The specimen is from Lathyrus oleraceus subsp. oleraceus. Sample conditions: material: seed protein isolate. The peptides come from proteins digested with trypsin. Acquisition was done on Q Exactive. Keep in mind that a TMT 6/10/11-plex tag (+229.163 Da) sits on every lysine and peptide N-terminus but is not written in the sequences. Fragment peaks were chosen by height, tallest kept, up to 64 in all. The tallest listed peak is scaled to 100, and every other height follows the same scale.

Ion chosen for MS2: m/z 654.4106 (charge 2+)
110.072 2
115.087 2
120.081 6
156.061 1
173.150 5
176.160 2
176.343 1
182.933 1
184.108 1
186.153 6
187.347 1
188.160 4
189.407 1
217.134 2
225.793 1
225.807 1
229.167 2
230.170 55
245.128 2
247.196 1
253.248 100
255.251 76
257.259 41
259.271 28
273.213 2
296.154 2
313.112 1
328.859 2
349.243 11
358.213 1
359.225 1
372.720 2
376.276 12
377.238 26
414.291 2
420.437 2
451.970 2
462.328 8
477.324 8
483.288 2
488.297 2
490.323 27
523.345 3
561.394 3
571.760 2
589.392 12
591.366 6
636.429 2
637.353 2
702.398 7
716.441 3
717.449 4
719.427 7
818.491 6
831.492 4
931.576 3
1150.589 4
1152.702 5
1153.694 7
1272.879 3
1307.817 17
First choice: FLVQNTK, 99%
Modifications: only the fixed ones
Molecular formula: C55[13C]8H104N12[15N]2O15
Explained intensity: 37%
Source protein: isoleucine--tRNA ligase (KIW84_073892, A0A9D4VQP5)
Measured neutral mass: 1306.807 Da
Residues the ladder does not order: none
Fragment ions: 230.170 = intact tag | 490.323 = b2 | 377.238 = b1 | 376.276 = y1 | 589.392 = b3 | 349.243 = a1 | 477.324 = y2 | 462.328 = a2 | 719.427 = y4 | 702.398 = y4-NH3 | 591.366 = y3 | 818.491 = y5 | 120.081 = immonium F | 831.492 = b5 | 717.449 = b4 | 931.576 = y6 | 561.394 = a3